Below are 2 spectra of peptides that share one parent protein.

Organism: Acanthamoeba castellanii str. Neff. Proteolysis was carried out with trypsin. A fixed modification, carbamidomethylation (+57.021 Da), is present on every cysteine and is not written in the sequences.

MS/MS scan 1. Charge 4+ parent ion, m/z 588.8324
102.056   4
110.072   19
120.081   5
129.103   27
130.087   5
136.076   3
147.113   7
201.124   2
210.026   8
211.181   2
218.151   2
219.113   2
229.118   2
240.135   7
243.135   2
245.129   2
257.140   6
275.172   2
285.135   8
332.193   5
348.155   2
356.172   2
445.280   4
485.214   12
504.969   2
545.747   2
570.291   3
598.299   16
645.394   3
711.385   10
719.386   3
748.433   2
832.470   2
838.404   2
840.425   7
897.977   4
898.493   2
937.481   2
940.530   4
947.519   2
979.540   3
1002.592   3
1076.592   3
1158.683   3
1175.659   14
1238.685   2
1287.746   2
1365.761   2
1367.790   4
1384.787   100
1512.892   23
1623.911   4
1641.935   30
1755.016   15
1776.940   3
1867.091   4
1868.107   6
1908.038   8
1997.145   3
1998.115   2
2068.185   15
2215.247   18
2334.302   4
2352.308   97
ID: HFAEILEKPERPFLSILGGAK
Conf.: 99%
Fragment assignments: [(102.06, "E immonium"), (110.07, "H immonium"), (120.08, "F immonium"), (129.10, "y1-H2O"), (130.09, "y1-NH3"), (147.11, "y1"), (201.12, "y2-NH3"), (218.15, "y2"), (219.11, "internal FA"), (243.14, "internal EI"), (245.13, "internal PF"), (257.14, "a2"), (275.17, "y3"), (285.14, "b2"), (332.19, "y4"), (348.16, "internal FAE"), (356.17, "b3"), (445.28, "y5"), (485.21, "b4"), (504.97, "y14^3"), (598.30, "b5"), (645.39, "y7"), (711.39, "b6"), (748.43, "y14-NH3^2"), (840.43, "b7"), (897.98, "b15^2"), (1002.59, "y10"), (1287.75, "y12"), (1384.79, "y13"), (1512.89, "y14"), (1623.91, "y15-H2O"), (1641.94, "y15"), (1755.02, "y16"), (1776.94, "b15-H2O"), (1868.11, "y17"), (1908.04, "b16"), (1997.15, "y18"), (2068.19, "y19"), (2215.25, "y20"), (2352.31, "p")]

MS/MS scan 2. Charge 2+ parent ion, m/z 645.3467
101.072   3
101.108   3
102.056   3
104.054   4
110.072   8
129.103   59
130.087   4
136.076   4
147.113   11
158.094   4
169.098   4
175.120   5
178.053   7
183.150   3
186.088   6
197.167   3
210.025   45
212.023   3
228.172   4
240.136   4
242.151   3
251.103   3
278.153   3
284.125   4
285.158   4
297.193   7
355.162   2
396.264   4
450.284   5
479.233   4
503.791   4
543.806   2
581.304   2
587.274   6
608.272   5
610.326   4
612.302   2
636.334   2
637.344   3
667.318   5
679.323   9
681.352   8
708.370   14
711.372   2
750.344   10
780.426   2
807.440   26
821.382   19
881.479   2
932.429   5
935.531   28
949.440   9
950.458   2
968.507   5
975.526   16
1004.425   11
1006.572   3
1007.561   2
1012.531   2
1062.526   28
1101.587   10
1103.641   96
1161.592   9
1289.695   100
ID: ADPAKVEEFRK
Conf.: 99%
Fragment assignments: [(101.11, "K immonium"), (102.06, "E immonium"), (129.10, "y1-H2O"), (130.09, "y1-NH3"), (147.11, "y1"), (284.13, "b3"), (297.19, "internal PAK"), (355.16, "b4"), (396.26, "internal PAKV"), (450.28, "y3"), (503.79, "y8^2"), (543.81, "y9-NH3^2"), (708.37, "y5"), (711.37, "b7"), (807.44, "y6"), (935.53, "y7"), (1006.57, "y8"), (1289.70, "p")]

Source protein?
Phosphoglycerate kinase (ACA1_053240, L8H831).

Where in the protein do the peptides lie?
ADPAKVEEFRK (137-147), HFAEILEKPERPFLSILGGAK (190-210).

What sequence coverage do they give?
32 of 417 amino acid residues (8%).